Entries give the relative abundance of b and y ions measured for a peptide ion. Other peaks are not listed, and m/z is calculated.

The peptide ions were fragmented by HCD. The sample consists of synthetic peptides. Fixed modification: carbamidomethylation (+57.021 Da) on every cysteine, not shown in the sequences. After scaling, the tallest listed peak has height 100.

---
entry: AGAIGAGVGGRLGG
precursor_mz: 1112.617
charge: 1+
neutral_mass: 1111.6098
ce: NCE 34
ms2:
  - [200.103, 33, "b3"]
  - [246.145, 14, "y3"]
  - [313.187, 14, "b4"]
  - [370.208, 31, "b5"]
  - [402.246, 18, "y4"]
  - [441.246, 22, "b6"]
  - [459.267, 21, "y5"]
  - [498.267, 50, "b7"]
  - [516.289, 29, "y6"]
  - [597.336, 45, "b8"]
  - [615.357, 15, "y7"]
  - [672.379, 20, "y8"]
  - [743.416, 17, "y9"]
  - [800.437, 38, "y10"]
  - [867.480, 100, "b11"]
  - [913.521, 18, "y11"]

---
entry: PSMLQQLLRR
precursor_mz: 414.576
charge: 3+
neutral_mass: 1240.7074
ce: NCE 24
ms2:
  - [175.119, 4, "y1"]
  - [185.092, 5, "b2"]
  - [316.133, 1, "b3"]
  - [407.256, 3, "y6²⁺"]
  - [463.798, 10, "y7²⁺"]
  - [529.319, 27, "y8²⁺"]
  - [572.835, 100, "y9²⁺"]

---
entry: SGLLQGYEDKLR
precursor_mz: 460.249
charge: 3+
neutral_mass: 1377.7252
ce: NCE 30
ms2:
  - [145.061, 19, "b2"]
  - [175.119, 20, "y1"]
  - [258.145, 43, "b3"]
  - [266.166, 5, "y4²⁺"]
  - [288.203, 12, "y2"]
  - [330.687, 3, "y5²⁺"]
  - [371.229, 5, "b4"]
  - [412.219, 12, "y6²⁺"]
  - [416.298, 25, "y3"]
  - [440.730, 51, "y7²⁺"]
  - [504.759, 53, "y8²⁺"]
  - [531.325, 27, "y4"]
  - [561.301, 83, "y9²⁺"]
  - [617.843, 14, "y10²⁺"]
  - [646.354, 18, "y11²⁺"]
  - [660.367, 34, "y5"]
  - [823.431, 17, "y6"]
  - [880.452, 100, "y7"]
  - [1008.511, 14, "y8"]
  - [1121.595, 1, "y9"]

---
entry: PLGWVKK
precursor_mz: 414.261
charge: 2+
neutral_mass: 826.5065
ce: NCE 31
ms2:
  - [147.113, 59, "y1"]
  - [211.144, 37, "b2"]
  - [268.166, 18, "b3"]
  - [275.208, 26, "y2"]
  - [374.276, 16, "y3"]
  - [454.245, 19, "b4"]
  - [553.313, 12, "b5"]
  - [617.377, 100, "y5"]
  - [730.461, 66, "y6"]

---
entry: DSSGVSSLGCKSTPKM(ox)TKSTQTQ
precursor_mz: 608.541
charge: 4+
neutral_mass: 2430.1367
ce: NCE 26
ms2:
  - [147.076, 88, "y1"]
  - [203.066, 40, "b2"]
  - [248.124, 15, "y2"]
  - [347.120, 5, "b4"]
  - [446.188, 4, "b5"]
  - [583.298, 3, "y10²⁺"]
  - [604.638, 5, "y16³⁺"]
  - [633.648, 8, "y17³⁺"]
  - [662.659, 75, "y18³⁺"]
  - [695.682, 23, "y19³⁺"]
  - [714.689, 61, "y20³⁺"]
  - [743.700, 100, "y21³⁺"]
  - [762.363, 11, "b22³⁺"]
  - [793.405, 7, "y7"]
  - [849.911, 15, "y15²⁺"]
  - [949.969, 7, "y17²⁺"]
  - [993.485, 8, "y18²⁺"]

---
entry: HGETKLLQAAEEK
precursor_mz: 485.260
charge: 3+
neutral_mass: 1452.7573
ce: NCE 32
ms2:
  - [147.113, 77, "y1"]
  - [195.088, 38, "b2"]
  - [203.103, 3, "y3²⁺"]
  - [276.155, 77, "y2"]
  - [277.140, 8, "b5²⁺"]
  - [324.130, 24, "b3"]
  - [333.682, 65, "b6²⁺"]
  - [338.169, 7, "y6²⁺"]
  - [390.224, 39, "b7²⁺"]
  - [394.711, 8, "y7²⁺"]
  - [405.198, 15, "y3"]
  - [425.178, 32, "b4"]
  - [454.253, 13, "b8²⁺"]
  - [476.235, 48, "y4"]
  - [489.772, 16, "b9²⁺"]
  - [525.291, 18, "b10²⁺"]
  - [547.272, 100, "y5"]
  - [553.273, 63, "b5"]
  - [565.824, 15, "y10²⁺"]
  - [589.812, 38, "b11²⁺"]
  - [630.346, 4, "y11²⁺"]
  - [654.333, 20, "b12²⁺"]
  - [658.856, 48, "y12²⁺"]
  - [666.357, 21, "b6"]
  - [675.331, 79, "y6"]
  - [779.441, 10, "b7"]
  - [788.415, 60, "y7"]
  - [901.499, 17, "y8"]
  - [907.500, 5, "b8"]
  - [978.537, 4, "b9"]

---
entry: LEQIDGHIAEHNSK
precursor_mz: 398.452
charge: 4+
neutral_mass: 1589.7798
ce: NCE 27
ms2:
  - [147.113, 7, "y1"]
  - [234.145, 10, "y2"]
  - [243.134, 27, "b2"]
  - [307.648, 1, "y5²⁺"]
  - [312.495, 3, "y8³⁺"]
  - [331.502, 15, "y9³⁺"]
  - [343.167, 7, "y6²⁺"]
  - [348.188, 13, "y3"]
  - [369.844, 15, "y10³⁺"]
  - [371.193, 5, "b3"]
  - [399.709, 10, "y7²⁺"]
  - [407.539, 8, "y11³⁺"]
  - [450.225, 1, "y12³⁺"]
  - [468.238, 17, "y8²⁺"]
  - [482.232, 7, "b13³⁺"]
  - [485.247, 16, "y4"]
  - [493.239, 1, "y13³⁺"]
  - [496.749, 41, "y9²⁺"]
  - [554.263, 100, "y10²⁺"]
  - [610.805, 51, "y11²⁺"]
  - [614.289, 17, "y5"]
  - [674.834, 1, "y12²⁺"]
  - [685.326, 46, "y6"]
  - [798.410, 23, "y7"]

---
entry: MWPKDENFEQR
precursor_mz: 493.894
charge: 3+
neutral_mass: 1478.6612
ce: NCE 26
ms2:
  - [175.119, 2, "y1"]
  - [303.178, 5, "y2"]
  - [318.127, 12, "b2"]
  - [432.220, 4, "y3"]
  - [533.252, 9, "y8²⁺"]
  - [579.289, 4, "y4"]
  - [581.778, 100, "y9²⁺"]
  - [674.818, 12, "y10²⁺"]
  - [693.331, 3, "y5"]
  - [822.374, 2, "y6"]
  - [937.401, 12, "y7"]
  - [1065.496, 2, "y8"]

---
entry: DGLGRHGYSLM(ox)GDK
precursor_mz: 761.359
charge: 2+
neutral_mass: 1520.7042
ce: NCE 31
ms2:
  - [147.113, 27, "y1"]
  - [262.140, 15, "y2"]
  - [319.161, 33, "y3"]
  - [466.197, 20, "y4"]
  - [472.223, 7, "b9²⁺"]
  - [499.262, 20, "b5"]
  - [528.765, 12, "b10²⁺"]
  - [579.281, 7, "y5"]
  - [618.793, 5, "y11²⁺"]
  - [630.793, 10, "b12²⁺"]
  - [636.321, 9, "b6"]
  - [666.313, 10, "y6"]
  - [688.307, 32, "b13²⁺"]
  - [703.846, 100, "y13²⁺"]
  - [856.406, 15, "b8"]
  - [886.398, 6, "y8"]
  - [943.438, 6, "b9"]
  - [1023.456, 7, "y9"]
  - [1056.522, 31, "b10"]
  - [1260.579, 6, "b12"]

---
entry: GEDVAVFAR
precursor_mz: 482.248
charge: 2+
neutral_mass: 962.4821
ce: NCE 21
ms2:
  - [175.119, 4, "y1"]
  - [187.071, 33, "b2"]
  - [246.156, 5, "y2"]
  - [302.098, 49, "b3"]
  - [331.703, 2, "y6²⁺"]
  - [393.224, 29, "y3"]
  - [401.167, 21, "b4"]
  - [453.738, 2, "y8²⁺"]
  - [472.204, 13, "b5"]
  - [492.293, 42, "y4"]
  - [563.330, 100, "y5"]
  - [571.272, 6, "b6"]
  - [662.398, 18, "y6"]
  - [777.425, 51, "y7"]